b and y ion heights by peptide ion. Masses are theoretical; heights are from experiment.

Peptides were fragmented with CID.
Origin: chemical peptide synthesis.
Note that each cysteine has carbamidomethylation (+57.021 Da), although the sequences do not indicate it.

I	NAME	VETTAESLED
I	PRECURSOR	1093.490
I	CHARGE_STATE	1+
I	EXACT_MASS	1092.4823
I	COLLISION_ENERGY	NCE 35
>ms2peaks
m/z 431.214, Int. 2 b4+
m/z 592.246, Int. 10 y5+
m/z 631.293, Int. 21 b6+
m/z 663.283, Int. 9 y6+
m/z 718.325, Int. 14 b7+
m/z 764.331, Int. 5 y7+
m/z 831.409, Int. 75 b8+
m/z 865.379, Int. 13 y8+
m/z 960.452, Int. 100 b9+
m/z 994.421, Int. 1 y9+

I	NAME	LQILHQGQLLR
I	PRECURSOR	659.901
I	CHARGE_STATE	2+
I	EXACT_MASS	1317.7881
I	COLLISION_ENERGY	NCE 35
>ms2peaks
m/z 242.150, Int. 27 b2+
m/z 288.203, Int. 4 y2+
m/z 355.234, Int. 24 b3+
m/z 401.287, Int. 5 y3+
m/z 426.246, Int. 22 y7++
m/z 468.318, Int. 4 b4+
m/z 482.788, Int. 9 y8++
m/z 529.346, Int. 5 y4+
m/z 539.330, Int. 39 y9++
m/z 586.367, Int. 43 y5+
m/z 603.359, Int. 9 y10++
m/z 605.377, Int. 19 b5+
m/z 714.426, Int. 56 y6+
m/z 733.436, Int. 19 b6+
m/z 790.457, Int. 4 b7+
m/z 851.485, Int. 100 y7+
m/z 918.516, Int. 6 b8+
m/z 964.569, Int. 50 y8+
m/z 1031.600, Int. 5 b9+
m/z 1077.653, Int. 31 y9+
m/z 1144.684, Int. 11 b10+

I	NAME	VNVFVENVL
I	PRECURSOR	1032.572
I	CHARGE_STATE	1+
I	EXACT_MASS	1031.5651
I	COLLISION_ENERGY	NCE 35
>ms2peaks
m/z 460.255, Int. 2 b4+
m/z 559.324, Int. 2 b5+
m/z 573.324, Int. 2 y5+
m/z 688.366, Int. 4 b6+
m/z 802.409, Int. 9 b7+
m/z 901.478, Int. 100 b8+

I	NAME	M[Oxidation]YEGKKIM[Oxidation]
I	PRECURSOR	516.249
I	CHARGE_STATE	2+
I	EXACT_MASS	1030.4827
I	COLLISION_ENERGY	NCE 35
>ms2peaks
m/z 166.053, Int. 20 y1+
m/z 279.137, Int. 18 y2+
m/z 311.106, Int. 27 b2+
m/z 361.199, Int. 8 y6++
m/z 407.232, Int. 51 y3+
m/z 433.726, Int. 10 b7++
m/z 440.149, Int. 55 b3+
m/z 442.731, Int. 47 y7++
m/z 535.327, Int. 100 y4+
m/z 592.349, Int. 100 y5+
m/z 625.265, Int. 20 b5+
m/z 721.391, Int. 55 y6+
m/z 866.444, Int. 31 b7+
m/z 884.455, Int. 16 y7+

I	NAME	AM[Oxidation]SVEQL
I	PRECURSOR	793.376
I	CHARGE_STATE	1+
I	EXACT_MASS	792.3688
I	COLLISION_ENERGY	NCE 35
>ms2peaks
m/z 260.160, Int. 2 y2+
m/z 306.112, Int. 6 b3+
m/z 389.203, Int. 17 y3+
m/z 405.180, Int. 17 b4+
m/z 488.271, Int. 9 y4+
m/z 534.223, Int. 29 b5+
m/z 575.304, Int. 24 y5+
m/z 662.281, Int. 100 b6+
m/z 722.339, Int. 4 y6+

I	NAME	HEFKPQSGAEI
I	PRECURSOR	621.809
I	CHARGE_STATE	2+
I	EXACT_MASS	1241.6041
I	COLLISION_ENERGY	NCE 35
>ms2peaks
m/z 261.145, Int. 2 y2+
m/z 267.109, Int. 28 b2+
m/z 414.177, Int. 10 b3+
m/z 415.224, Int. 2 y8++
m/z 427.711, Int. 4 b7++
m/z 456.222, Int. 5 b8++
m/z 476.235, Int. 3 y5+
m/z 488.759, Int. 5 y9++
m/z 491.741, Int. 22 b9++
m/z 542.272, Int. 19 b4+
m/z 556.262, Int. 100 b10++
m/z 604.294, Int. 40 y6+
m/z 701.346, Int. 32 y7+
m/z 767.383, Int. 11 b6+
m/z 829.441, Int. 11 y8+
m/z 854.416, Int. 3 b7+
m/z 911.437, Int. 2 b8+
m/z 976.510, Int. 50 y9+
m/z 982.474, Int. 8 b9+
m/z 1105.552, Int. 16 y10+
m/z 1111.517, Int. 1 b10+